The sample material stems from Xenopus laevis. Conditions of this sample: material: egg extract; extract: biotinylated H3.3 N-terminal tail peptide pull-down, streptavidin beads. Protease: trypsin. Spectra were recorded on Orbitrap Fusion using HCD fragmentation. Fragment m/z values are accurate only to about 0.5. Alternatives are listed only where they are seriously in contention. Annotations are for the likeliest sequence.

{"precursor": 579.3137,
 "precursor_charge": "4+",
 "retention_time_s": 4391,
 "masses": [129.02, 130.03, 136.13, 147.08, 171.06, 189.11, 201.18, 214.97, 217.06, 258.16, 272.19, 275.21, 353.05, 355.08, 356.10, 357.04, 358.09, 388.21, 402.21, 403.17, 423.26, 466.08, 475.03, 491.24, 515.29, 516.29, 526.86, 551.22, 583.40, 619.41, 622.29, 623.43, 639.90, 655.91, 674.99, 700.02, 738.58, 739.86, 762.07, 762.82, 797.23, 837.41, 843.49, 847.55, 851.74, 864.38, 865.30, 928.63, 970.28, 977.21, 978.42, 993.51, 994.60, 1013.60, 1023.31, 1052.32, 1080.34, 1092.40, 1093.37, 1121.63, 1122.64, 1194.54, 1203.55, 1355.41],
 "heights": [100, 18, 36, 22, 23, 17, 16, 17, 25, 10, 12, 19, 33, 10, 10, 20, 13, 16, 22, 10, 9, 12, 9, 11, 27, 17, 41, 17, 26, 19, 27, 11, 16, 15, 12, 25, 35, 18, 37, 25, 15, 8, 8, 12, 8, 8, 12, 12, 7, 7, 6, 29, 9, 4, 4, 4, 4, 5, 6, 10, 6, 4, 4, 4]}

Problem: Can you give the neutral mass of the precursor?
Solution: Neutral mass = 4 × (m/z − 1.00728) = 2313.226 Da.

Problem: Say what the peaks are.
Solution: 129.02 y1-H2O+; 136.13 immonium Y; 738.58 y18+++; 993.51 y8+; 622.29 y5+; 700.02 y17+++; 217.06 b2+; 147.08 y1+; 275.21 y2+; 619.41 y15+++; 739.86 y12++; 189.11 a2+; 551.22 y4+; 388.21 y3+; 674.99 y11++; 928.63 y15++; 623.43 y5+ iso1; 1121.63 y9+; 258.16 y2-NH3+; 994.60 y8+ iso1; 837.41 b7+; 864.38 y7+; 1122.64 y9+ iso1; 1080.34 b9+

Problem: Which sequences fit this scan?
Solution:
  TDLEHQIENLKEELAYLKK (secure)

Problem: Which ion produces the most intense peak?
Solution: The ion y1-H2O+ accounts for m/z 129.02: the last residue (K), charge 1+ after loss of water.

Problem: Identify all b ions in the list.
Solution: b2, b7 and b9.

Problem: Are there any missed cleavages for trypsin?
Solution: No cut occurred after K11 and K18, so the count is 2.

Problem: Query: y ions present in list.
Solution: y1, y2, y3, y4, y5, y7, y8, y9, y11, y12, y15, y17 and y18.